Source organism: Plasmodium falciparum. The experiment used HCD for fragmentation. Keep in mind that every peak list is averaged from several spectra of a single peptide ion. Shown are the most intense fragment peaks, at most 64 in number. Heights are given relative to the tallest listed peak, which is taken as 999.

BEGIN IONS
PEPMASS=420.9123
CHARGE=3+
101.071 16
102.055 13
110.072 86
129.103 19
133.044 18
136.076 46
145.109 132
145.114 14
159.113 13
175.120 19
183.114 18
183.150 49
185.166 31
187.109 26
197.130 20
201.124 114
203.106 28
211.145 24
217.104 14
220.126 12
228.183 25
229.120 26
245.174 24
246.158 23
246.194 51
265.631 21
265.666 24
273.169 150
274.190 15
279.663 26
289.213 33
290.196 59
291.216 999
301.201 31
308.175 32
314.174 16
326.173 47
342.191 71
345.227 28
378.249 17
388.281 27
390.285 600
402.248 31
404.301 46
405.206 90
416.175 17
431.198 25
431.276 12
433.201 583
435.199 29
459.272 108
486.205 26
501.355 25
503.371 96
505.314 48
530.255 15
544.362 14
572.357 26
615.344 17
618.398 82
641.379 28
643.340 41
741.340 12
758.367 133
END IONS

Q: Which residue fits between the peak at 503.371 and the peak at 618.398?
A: Measured gap 115.027 versus residue mass 115.027: a match to aspartate (D).

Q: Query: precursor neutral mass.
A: The neutral mass is 1259.715 Da, from (m/z − 1.00728) × 3.

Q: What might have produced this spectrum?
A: (itraq4)-QC(cam)PLDIVK(itraq4) - very strong

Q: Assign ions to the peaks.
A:
imm(Q) 101.07
imm(C(cam)) 133.04
whole tag 145.11
internal PL-CO 183.15
internal LD-CO 201.12
internal PL 211.15
internal LD 229.12
a1 245.17
b1 273.17
y1-NH3 274.19
y1 291.22
internal PLD 326.17
y2 390.29
a2 405.21
b2-NH3 416.18
b2 433.20
internal C(cam)PLD 486.21
y3 503.37
b3 530.26
a4 615.34
y4 618.40
b4 643.34
b5-NH3 741.34
b5 758.37

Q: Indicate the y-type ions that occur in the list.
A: y1, y2, y3 and y4.